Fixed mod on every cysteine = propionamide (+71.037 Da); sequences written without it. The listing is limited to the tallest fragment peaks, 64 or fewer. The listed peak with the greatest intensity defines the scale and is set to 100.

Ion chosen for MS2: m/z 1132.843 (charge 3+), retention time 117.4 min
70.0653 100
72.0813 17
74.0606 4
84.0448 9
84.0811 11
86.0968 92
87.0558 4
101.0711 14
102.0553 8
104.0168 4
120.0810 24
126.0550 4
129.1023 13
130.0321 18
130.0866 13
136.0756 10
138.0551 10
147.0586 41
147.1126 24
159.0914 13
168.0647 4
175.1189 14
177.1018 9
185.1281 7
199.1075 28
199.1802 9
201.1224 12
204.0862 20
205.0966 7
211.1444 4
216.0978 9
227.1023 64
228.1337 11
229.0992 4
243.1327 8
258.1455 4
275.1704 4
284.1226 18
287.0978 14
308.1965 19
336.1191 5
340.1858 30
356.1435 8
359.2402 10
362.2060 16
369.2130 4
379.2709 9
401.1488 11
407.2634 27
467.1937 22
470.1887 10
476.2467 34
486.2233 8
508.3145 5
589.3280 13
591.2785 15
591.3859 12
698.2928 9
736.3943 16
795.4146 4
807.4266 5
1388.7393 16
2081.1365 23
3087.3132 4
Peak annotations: 147.1126 [y1] | 74.0606 [y1++] | 275.1704 [y2] | 362.2060 [y3] | 476.2467 [y4] | 589.3280 [y5] | 736.3943 [y6] | 807.4266 [y7] | 1388.7393 [y12] | 205.0966 [b2] | 129.1023 [y1-H2O] | 130.0866 [y1-NH3] | 258.1455 [y2-NH3] | 177.1018 [a2] | 340.1858 [internal PEL] | 356.1435 [internal EPE] | 401.1488 [internal CPE] | 470.1887 [internal PEEN] | 698.2928 [internal PEENLD] | 70.0653 [immonium P] | 84.0448 [immonium E-H2O] | 84.0811 [immonium K-NH3] | 86.0968 [immonium L/I] | 87.0558 [immonium N] | 101.0711 [immonium Q] | 102.0553 [immonium E] | 120.0810 [immonium F] | 159.0914 [immonium W]
Likeliest peptide: GFTDADNTWEPEENLDCPELIEAFLNSQK
Probability: 90%
Close rivals: none close
PTMs: only the fixed ones
Calculated mass: 3395.5140 Da
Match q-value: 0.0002
From protein: Chromobox protein homolog 3 (CBX3, Q13185)
Organism: Homo sapiens
Order not fixed by the main ion series: G1-F2, T3-C17, P18-E22

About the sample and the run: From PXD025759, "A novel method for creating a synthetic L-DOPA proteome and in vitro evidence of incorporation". The material is from Homo sapiens. Conditions of this sample: strain: SH-SY5Y; material: cell lysate tryptic digest (pooled, untreated cells); treatment: none (unconverted control digest); dose: none. Proteins were cut into peptides with trypsin. These spectra were measured on Q Exactive.